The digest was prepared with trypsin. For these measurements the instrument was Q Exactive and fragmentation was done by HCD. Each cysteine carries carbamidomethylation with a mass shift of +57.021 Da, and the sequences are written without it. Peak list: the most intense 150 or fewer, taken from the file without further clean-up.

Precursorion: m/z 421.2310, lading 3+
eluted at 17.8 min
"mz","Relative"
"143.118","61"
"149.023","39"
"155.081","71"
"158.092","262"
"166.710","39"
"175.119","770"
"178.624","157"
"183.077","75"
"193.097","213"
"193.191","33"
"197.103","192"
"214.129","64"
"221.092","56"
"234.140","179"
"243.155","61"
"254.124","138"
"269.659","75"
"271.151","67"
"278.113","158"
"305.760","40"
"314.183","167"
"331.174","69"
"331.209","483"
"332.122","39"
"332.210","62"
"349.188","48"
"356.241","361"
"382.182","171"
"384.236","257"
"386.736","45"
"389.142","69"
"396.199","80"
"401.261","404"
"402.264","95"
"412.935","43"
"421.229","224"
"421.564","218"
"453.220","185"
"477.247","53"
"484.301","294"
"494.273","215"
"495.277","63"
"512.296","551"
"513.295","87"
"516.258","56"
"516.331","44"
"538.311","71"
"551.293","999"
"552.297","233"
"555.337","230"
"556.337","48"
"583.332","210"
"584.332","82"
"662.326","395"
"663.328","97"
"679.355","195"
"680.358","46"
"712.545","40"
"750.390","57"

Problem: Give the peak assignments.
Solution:
y1 +R	175.119
y3 +GV	331.209
y4 +Y	494.273
y5 +G	551.293
y6 +Q	679.355
y7 +A	750.390
b2 +GR	214.129
b3 +G	271.151
b4 +L	384.236
b5 +Q	512.296
b6 +A	583.332
y1-17	158.092
y3-17	314.183
y4-17	477.247
y6-17	662.326
b2-17	197.103
b3-17	254.124
a3	243.155
a4	356.241
a5	484.301
a6	555.337
precursor^3+	421.229
int. GY-28	193.097
int. GY	221.092
int. GYG	278.113
y3 13C	332.210
precursor^3+ 13C	421.564
y4 13C	495.277
b5 13C	513.295
y5 13C	552.297
a6 13C	556.337
b6 13C	584.332
y6-17 13C	663.328
y6 13C	680.358

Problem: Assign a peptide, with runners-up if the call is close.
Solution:
* GRGLQAQGYGVR, probability 0.99

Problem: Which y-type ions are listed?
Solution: y1, y3, y4, y5, y6 and y7.

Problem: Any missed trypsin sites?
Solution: No cut occurred after R2, so the count is 1.